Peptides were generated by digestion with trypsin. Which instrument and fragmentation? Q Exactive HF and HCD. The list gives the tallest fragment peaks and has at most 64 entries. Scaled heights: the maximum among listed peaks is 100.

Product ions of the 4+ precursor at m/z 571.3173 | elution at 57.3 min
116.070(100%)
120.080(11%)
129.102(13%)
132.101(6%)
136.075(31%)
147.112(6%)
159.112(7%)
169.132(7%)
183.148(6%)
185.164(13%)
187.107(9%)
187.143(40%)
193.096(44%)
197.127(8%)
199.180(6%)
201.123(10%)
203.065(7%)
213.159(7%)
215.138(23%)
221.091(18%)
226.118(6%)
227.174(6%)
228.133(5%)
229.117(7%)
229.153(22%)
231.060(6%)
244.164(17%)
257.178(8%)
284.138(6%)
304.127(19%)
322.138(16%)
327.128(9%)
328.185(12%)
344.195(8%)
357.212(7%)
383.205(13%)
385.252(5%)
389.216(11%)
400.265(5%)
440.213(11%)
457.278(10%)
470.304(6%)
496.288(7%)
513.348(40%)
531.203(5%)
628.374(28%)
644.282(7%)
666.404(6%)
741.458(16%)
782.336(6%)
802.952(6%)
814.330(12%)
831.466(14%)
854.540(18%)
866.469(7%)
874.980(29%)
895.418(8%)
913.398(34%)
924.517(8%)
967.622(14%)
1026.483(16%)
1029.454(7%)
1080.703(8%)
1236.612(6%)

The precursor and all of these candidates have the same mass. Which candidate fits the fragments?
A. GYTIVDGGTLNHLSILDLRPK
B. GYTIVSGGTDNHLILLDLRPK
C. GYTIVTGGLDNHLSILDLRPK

Candidate B. b and y ion matches: 12 for A, 17 for B and 12 for C.

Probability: 0.99
Explained peaks: 193.096 (a2+), 187.143 (TI-CO internal), 513.348 (y4+), 136.075 (immonium Y), 874.980 (y16++), 628.374 (y5+), 215.138 (TI internal), 304.127 (b3-H2O+), 854.540 (y7+), 221.091 (b2+), 244.164 (y2+), 741.458 (y6+), 322.138 (b3+), 831.466 (y15++), 967.622 (y8+), 185.164 (IV-CO internal), 129.102 (y1-H2O+), 201.123 (LD-CO internal), 187.107 (VS internal), 924.517 (y17++), 1080.703 (y9+), 257.178 (y4++), 197.127 (TI-H2O internal), 866.469 (y16-NH3++), 213.159 (IV internal), 159.112 (VS-CO internal), 229.117 (LD internal), 357.212 (IVSG internal), 199.180 (LI-CO internal), 666.404 (y11++), 147.112 (y1+), 227.174 (LI internal), 802.952 (y14++), 400.265 (y3+)